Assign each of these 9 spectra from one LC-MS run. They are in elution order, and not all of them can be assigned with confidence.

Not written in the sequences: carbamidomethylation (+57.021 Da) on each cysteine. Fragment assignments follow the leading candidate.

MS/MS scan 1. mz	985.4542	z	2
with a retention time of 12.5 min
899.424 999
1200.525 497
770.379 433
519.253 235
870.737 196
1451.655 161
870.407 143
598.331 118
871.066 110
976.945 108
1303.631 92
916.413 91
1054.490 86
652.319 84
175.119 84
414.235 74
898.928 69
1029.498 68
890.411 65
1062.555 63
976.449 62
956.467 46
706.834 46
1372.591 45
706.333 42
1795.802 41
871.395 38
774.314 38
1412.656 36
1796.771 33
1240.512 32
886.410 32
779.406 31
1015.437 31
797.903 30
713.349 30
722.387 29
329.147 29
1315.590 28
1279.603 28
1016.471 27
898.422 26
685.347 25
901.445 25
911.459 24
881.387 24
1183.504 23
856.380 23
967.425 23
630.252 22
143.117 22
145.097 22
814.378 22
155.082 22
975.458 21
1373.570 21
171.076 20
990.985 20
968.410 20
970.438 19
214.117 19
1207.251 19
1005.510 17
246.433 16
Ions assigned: 175.12 is y(1); 519.25 is y(4); 916.41 is y(8); 1200.53 is y(11); 899.42 is y(17)++; 329.15 is b(4); 598.33 is b(6); 770.38 is b(8); 1054.49 is b(11); 1451.66 is b(15); 1795.80 is b(18); 1183.50 is y(11)-NH3; 976.45 is parent-H2O++; 976.95 is parent-NH3++; 155.08 is int PG; 171.08 is int P(+15.99)G
Matches:
* GDVGIRGDP(+15.99)GNPGQDSQER	0.40

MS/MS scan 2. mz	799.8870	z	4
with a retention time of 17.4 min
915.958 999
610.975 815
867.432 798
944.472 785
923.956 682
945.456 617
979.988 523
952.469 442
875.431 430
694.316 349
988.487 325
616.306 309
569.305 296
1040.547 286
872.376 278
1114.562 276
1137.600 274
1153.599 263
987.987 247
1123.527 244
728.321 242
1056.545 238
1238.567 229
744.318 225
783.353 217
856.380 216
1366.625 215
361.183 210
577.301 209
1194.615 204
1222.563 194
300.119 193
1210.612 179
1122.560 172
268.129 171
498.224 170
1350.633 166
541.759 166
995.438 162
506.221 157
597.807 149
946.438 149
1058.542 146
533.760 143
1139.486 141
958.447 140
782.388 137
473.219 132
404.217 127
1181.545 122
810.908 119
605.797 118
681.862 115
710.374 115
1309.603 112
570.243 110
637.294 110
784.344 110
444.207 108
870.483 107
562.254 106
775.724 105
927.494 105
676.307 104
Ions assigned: 361.18 is y(3); 870.48 is y(8); 927.49 is y(9); 1040.55 is y(10); 1137.60 is y(11); 569.31 is y(11)++; 1194.62 is y(12); 681.86 is y(14)++; 710.37 is y(15)++; 810.91 is y(18)++; 867.43 is y(19)++; 915.96 is y(20)++; 610.98 is y(20)+++; 944.47 is y(21)++; 979.99 is y(22)++; 1114.56 is y(25)++; 856.38 is b(10); 1139.49 is b(13); 1238.57 is b(14); 1309.60 is b(15); 1366.63 is b(16); 268.13 is int GPP(+15.99); 300.12 is int P(+15.99)GE; 444.21 is int EKGE
Matches:
* GAP(+15.99)GEKGEGGP(+15.99)P(+15.99)GVAGPP(+15.99)GGSGPAGPP(+15.99)GPQGVKGER	0.30

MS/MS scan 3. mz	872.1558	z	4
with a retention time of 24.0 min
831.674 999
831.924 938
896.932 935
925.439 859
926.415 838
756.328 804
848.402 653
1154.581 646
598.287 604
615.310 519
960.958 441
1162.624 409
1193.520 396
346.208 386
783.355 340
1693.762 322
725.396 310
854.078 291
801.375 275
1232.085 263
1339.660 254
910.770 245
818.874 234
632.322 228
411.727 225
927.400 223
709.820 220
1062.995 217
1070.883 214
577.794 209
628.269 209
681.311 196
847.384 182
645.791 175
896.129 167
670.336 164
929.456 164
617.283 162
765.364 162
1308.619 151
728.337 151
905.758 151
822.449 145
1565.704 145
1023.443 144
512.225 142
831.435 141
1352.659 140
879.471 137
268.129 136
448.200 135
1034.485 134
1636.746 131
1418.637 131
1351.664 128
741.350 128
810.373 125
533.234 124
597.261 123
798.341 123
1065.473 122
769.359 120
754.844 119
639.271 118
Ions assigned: 346.21 is y(4); 615.31 is y(7); 801.38 is y(9); 1154.58 is y(13); 577.79 is y(13)++; 1339.66 is y(15); 670.34 is y(15)++; 848.40 is y(19)++; 896.93 is y(20)++; 598.29 is y(20)+++; 925.44 is y(21)++; 960.96 is y(22)++; 1034.49 is y(23)++; 1063.00 is y(24)++; 1232.09 is y(28)++; 854.08 is y(29)+++; 910.77 is y(31)+++; 756.33 is b(8); 1023.44 is b(11); 512.23 is b(11)++; 1193.52 is b(13); 597.26 is b(13)++; 645.79 is b(14)++; 681.31 is b(15)++; 1418.64 is b(16); 709.82 is b(16)++; 1565.70 is b(17); 783.36 is b(17)++; 1636.75 is b(18); 818.87 is b(18)++; 1693.76 is b(19); 847.38 is b(19)++; 754.84 is y(17)-NH3++; 1065.47 is b(24)-NH3++; 728.34 is a(8); 268.13 is int P(+15.99)GP; 628.27 is int P(+15.99)GDRGE
Matches:
* GAP(+15.99)GDRGEP(+15.99)GPP(+15.99)GPAGFAGPP(+15.99)GADGQPGAKGEPGDAGAK	0.30

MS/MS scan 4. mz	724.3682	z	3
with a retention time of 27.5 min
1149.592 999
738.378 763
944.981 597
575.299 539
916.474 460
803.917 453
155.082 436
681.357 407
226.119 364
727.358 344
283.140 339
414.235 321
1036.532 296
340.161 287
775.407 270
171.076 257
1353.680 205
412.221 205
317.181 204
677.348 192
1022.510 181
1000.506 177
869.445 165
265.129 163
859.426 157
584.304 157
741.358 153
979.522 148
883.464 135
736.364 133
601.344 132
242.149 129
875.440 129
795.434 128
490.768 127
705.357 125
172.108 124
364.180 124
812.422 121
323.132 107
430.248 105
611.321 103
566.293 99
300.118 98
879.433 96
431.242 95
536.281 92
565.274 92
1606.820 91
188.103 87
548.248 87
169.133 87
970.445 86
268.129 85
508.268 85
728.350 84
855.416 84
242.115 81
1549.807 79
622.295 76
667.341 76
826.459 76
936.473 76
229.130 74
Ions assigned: 317.18 is y(3); 414.24 is y(4); 584.30 is y(6); 681.36 is y(7); 738.38 is y(8); 979.52 is y(10); 1149.59 is y(12); 575.30 is y(12)++; 1353.68 is y(14); 677.35 is y(14)++; 1549.81 is y(16); 775.41 is y(16)++; 1606.82 is y(17); 803.92 is y(17)++; 916.47 is y(19)++; 944.98 is y(20)++; 705.36 is y(22)+++; 155.08 is b(2); 283.14 is b(3); 340.16 is b(4); 565.27 is b(6); 622.30 is b(7); 875.44 is b(10); 1022.51 is b(11); 879.43 is b(19)++; 859.43 is y(18)-NH3++; 936.47 is y(20)-NH3++; 1000.51 is y(21)-NH3++; 265.13 is b(3)-H2O; 323.13 is b(4)-NH3; 548.25 is b(6)-NH3; 171.08 is int P(+15.99)G; 226.12 is int PQ; 242.15 is int P(+15.99)K; 268.13 is int GPP(+15.99); 412.22 is int P(+15.99)GP(+15.99)K; 536.28 is int PQGPVG; 566.29 is int P(+15.99)GP(+15.99)KGP
Matches:
* GPQGPQGPVGFP(+15.99)GP(+15.99)KGPP(+15.99)GPP(+15.99)GK	0.75

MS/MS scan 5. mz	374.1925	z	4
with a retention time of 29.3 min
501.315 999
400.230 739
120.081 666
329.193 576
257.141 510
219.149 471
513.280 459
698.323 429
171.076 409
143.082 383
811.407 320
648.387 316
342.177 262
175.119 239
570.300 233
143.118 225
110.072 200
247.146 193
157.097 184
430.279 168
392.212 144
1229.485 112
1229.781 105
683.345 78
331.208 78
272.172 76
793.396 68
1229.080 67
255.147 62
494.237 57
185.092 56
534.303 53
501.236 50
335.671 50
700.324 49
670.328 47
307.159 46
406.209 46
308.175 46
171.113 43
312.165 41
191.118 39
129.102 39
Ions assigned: 175.12 is y(1); 272.17 is y(2); 329.19 is y(3); 400.23 is y(4); 513.28 is y(5); 257.14 is y(5)++; 570.30 is y(6); 683.35 is y(7); 342.18 is y(7)++; 171.11 is b(2); 308.18 is b(3); 494.24 is b(5); 698.32 is b(7); 811.41 is b(8); 406.21 is b(8)++; 255.15 is y(2)-NH3; 312.17 is y(3)-NH3; 793.40 is b(8)-H2O; 143.12 is a(2); 670.33 is a(7); 143.08 is int P(+15.99)G-CO; 157.10 is int P(+15.99)A-CO; 171.08 is int P(+15.99)G; 185.09 is int P(+15.99)A; 110.07 is immonium H; 120.08 is immonium F
Matches:
* GLHGEFGLP(+15.99)GP(+15.99)AGPR	0.90
Modified residues: oxidation on P9 and oxidation on P11; Formula: C66H100N20O20; Mass error: -0.9 ppm; Share of listed intensity explained: 68%; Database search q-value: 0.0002; Protein's organism: Homo sapiens; Order not shown by the fragments: G1-L2, G4-E5, F6-G7

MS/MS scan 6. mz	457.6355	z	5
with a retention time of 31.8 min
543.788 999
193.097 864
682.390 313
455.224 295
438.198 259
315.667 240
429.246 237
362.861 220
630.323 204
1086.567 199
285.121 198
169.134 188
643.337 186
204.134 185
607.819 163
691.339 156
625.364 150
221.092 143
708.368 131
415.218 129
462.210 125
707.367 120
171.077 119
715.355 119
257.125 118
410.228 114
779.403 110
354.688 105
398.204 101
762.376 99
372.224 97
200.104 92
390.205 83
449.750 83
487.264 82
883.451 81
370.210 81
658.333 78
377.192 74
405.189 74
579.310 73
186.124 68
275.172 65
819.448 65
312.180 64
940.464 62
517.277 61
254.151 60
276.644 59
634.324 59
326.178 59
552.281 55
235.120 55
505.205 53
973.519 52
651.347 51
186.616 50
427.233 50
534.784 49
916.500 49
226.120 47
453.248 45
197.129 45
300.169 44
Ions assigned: 204.13 is y(2); 275.17 is y(3); 372.22 is y(4); 186.62 is y(4)++; 429.25 is y(5); 625.36 is y(7); 682.39 is y(8); 819.45 is y(9); 410.23 is y(9)++; 916.50 is y(10); 973.52 is y(11); 487.26 is y(11)++; 1086.57 is y(12); 543.79 is y(12)++; 362.86 is y(12)+++; 579.31 is y(13)++; 607.82 is y(14)++; 643.34 is y(15)++; 707.37 is y(17)++; 221.09 is b(2); 505.21 is b(5); 186.12 is y(2)-H2O; 193.10 is a(2); 169.13 is int PV-CO; 171.08 is int P(+15.99)G; 197.13 is int PV; 200.10 is int GAA; 226.12 is int GPA; 235.12 is int PH; 254.15 is int GPV; 257.13 is int GAAG; 285.12 is int P(+15.99)GN; 398.20 is int P(+15.99)GNI; 405.19 is int P(+15.99)GPH; 453.25 is int PVGAAG; 455.22 is int P(+15.99)GNIG; 462.21 is int P(+15.99)GPHG; 552.28 is int P(+15.99)GNIGP
Matches:
* GYP(+15.99)GNIGPVGAAGAP(+15.99)GPHGPVGPAGK	0.70

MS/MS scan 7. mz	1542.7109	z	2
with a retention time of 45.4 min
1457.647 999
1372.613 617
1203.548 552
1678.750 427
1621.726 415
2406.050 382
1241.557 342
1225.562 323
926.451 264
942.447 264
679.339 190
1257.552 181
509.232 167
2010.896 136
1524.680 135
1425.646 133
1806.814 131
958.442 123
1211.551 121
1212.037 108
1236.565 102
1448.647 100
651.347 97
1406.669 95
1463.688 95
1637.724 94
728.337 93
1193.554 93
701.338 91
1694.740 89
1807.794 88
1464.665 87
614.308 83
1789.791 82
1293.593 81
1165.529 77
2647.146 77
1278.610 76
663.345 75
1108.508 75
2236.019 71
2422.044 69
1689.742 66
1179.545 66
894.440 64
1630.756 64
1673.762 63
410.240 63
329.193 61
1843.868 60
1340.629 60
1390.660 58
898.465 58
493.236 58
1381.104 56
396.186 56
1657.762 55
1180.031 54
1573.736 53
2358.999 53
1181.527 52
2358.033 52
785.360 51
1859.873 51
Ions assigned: 329.19 is y(3); 614.31 is y(6); 701.34 is y(7); 942.45 is y(10); 1241.56 is y(13); 1524.68 is y(16); 1621.73 is y(17); 1678.75 is y(18); 1806.81 is y(19); 2010.90 is y(21); 2236.02 is y(23); 2406.05 is y(25); 1203.55 is y(25)++; 1372.61 is y(29)++; 1457.65 is y(31)++; 679.34 is b(8); 1278.61 is b(14); 1406.67 is b(15); 1463.69 is b(16); 1843.87 is b(20); 1789.79 is y(19)-NH3; 1448.65 is y(31)-H2O++; 651.35 is a(8); 396.19 is int P(+15.99)GPQ; 509.23 is int P(+15.99)GPP(+15.99)GA
Matches:
* GLP(+15.99)GPP(+15.99)GAP(+15.99)GPQGFQGPPGEP(+15.99)GEP(+15.99)GASGPMGPR	0.35
* GLP(+15.99)GPP(+15.99)GAP(+15.99)GPQGFQGPP(+15.99)GEP(+15.99)GEPGASGPMGPR	0.20
* GLP(+15.99)GPP(+15.99)GAP(+15.99)GPQGFQGPP(+15.99)GEPGEP(+15.99)GASGPMGPR	0.20
Too few site-determining ions to place the modification firmly.

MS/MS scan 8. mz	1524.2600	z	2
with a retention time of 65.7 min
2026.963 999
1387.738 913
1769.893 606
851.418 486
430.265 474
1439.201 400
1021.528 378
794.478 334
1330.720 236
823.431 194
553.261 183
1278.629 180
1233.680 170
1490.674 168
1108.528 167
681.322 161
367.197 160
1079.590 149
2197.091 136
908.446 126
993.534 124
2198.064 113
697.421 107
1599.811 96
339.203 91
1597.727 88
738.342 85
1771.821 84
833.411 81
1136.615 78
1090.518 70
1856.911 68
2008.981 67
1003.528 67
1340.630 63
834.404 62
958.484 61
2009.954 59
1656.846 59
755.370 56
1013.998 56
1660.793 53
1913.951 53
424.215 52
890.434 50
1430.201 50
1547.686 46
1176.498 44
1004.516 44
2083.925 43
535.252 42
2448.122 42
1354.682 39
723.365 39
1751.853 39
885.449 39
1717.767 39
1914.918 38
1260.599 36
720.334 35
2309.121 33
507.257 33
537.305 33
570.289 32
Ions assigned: 430.27 is y(4); 697.42 is y(7); 794.48 is y(8); 1079.59 is y(11); 1136.62 is y(12); 1233.68 is y(13); 1330.72 is y(14); 1387.74 is y(15); 1599.81 is y(17); 1656.85 is y(18); 1769.89 is y(19); 885.45 is y(19)++; 1856.91 is y(20); 1913.95 is y(21); 2026.96 is y(22); 1014.00 is y(22)++; 2197.09 is y(24); 1439.20 is y(31)++; 537.31 is b(6); 723.37 is b(8); 851.42 is b(9); 908.45 is b(10); 1021.53 is b(11); 1278.63 is b(14); 1660.79 is b(18); 2448.12 is b(27); 1751.85 is y(19)-H2O; 2008.98 is y(22)-H2O; 2009.95 is y(22)-NH3; 1090.52 is y(24)-NH3++; 1430.20 is y(31)-H2O++; 833.41 is b(9)-H2O; 834.40 is b(9)-NH3; 890.43 is b(10)-H2O; 1003.53 is b(11)-H2O; 1004.52 is b(11)-NH3; 1260.60 is b(14)-H2O; 823.43 is a(9); 993.53 is a(11); 367.20 is int P(+15.99)GPV; 424.22 is int P(+15.99)GPVG; 553.26 is int P(+15.99)GPVGE
Matches:
* GIP(+15.99)GPVGEQGLP(+15.99)GSP(+15.99)GPDGPPGPMGPPGLP(+15.99)GLK	0.65

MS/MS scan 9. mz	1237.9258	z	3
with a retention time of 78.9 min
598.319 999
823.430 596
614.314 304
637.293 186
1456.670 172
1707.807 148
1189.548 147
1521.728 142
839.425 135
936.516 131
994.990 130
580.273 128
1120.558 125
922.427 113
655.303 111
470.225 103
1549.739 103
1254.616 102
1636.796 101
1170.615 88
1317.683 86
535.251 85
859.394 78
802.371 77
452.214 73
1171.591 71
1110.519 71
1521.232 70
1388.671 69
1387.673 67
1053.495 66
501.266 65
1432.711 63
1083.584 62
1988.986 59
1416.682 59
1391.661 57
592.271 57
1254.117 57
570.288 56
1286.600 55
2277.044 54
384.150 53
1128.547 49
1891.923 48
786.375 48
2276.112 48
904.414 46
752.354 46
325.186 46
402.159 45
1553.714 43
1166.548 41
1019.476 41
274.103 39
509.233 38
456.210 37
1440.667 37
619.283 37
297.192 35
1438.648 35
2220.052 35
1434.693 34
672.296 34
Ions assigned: 501.27 is y(4); 598.32 is y(5); 823.43 is y(7); 936.52 is y(8); 1083.58 is y(9); 1170.62 is y(10); 1317.68 is y(11); 1432.71 is y(12); 1636.80 is y(14); 1891.92 is y(17); 1988.99 is y(18); 994.99 is y(18)++; 1128.55 is y(21)++; 274.10 is b(3); 402.16 is b(5); 655.30 is b(8); 752.35 is b(9); 922.43 is b(11); 1189.55 is b(14); 1456.67 is b(17); 384.15 is b(5)-H2O; 580.27 is b(7)-H2O; 637.29 is b(8)-H2O; 904.41 is b(11)-H2O; 1438.65 is b(17)-H2O; 325.19 is int AGPV; 452.21 is int PPQE; 535.25 is int PP(+15.99)GP(+15.99)PG
Matches:
* TGDAGPVGPP(+15.99)GP(+15.99)PGP(+15.99)PGP(+15.99)PGPPSAGFDFSFLPQPPQEK	0.70

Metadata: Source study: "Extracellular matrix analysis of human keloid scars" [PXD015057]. The sample was taken from Homo sapiens. De-epithelialized dermis sequentially extracted with 0.5 M NaCl, 0.08% SDS (not analysed) and 4 M GuHCl; deglycosylation in O18-water, reduction, alkylation, acetone precipitation, trypsin digestion, C18 cleanup; nanoLC Q Exactive Plus DDA top-15, label-free. Sample conditions: material: dermis (de-epithelialized skin); extract: 4 M guanidine hydrochloride (integral ECM fraction). Digestion enzyme: trypsin.